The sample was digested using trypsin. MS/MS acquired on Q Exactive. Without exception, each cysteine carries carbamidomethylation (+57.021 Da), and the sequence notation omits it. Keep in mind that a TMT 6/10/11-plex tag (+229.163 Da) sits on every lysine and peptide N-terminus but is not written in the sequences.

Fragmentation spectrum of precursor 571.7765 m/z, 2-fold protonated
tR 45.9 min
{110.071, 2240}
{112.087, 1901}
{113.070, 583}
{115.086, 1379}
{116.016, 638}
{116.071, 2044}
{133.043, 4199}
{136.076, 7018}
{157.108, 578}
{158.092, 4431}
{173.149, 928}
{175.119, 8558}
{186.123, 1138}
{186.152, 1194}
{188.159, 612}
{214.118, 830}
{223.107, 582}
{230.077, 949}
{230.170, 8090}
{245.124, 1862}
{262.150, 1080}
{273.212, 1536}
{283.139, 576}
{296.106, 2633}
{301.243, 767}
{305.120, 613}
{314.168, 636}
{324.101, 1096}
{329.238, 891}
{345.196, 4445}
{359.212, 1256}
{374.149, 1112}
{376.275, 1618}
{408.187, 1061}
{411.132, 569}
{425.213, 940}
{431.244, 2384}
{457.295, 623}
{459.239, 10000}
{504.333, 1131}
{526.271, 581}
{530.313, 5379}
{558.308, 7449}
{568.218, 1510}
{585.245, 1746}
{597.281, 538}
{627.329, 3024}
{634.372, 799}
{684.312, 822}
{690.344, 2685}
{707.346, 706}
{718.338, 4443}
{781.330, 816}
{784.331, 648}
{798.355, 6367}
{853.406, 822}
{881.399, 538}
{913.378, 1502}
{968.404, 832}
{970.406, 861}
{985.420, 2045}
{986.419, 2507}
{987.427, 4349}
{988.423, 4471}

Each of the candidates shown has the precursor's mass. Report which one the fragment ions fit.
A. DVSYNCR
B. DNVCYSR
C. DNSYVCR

Best fit: B
The counts of b and y ions that match are 3 for A, 11 for B and 6 for C.

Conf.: 0.99
Peak labels: 112.09 is R-NH3 immonium, 133.04 is C(cam) immonium, 136.08 is Y immonium, 157.11 is y_1-H2O, 158.09 is y_1-NH3, 175.12 is y_1, 186.12 is int NV-CO, 214.12 is int NV, 230.17 is whole tag, 245.12 is y_2-NH3, 262.15 is y_2, 296.11 is int CY-CO, 324.10 is int CY, 345.20 is b_1, 374.15 is int NVC, 408.19 is y_3-NH3, 411.13 is int CYS, 425.21 is y_3, 431.24 is a_2, 459.24 is b_2, 530.31 is a_3, 558.31 is b_3, 568.22 is y_4-NH3, 585.25 is y_4, 684.31 is y_5, 690.34 is a_4, 718.34 is b_4, 781.33 is y_6-NH3, 798.36 is y_6, 853.41 is a_5, 881.40 is b_5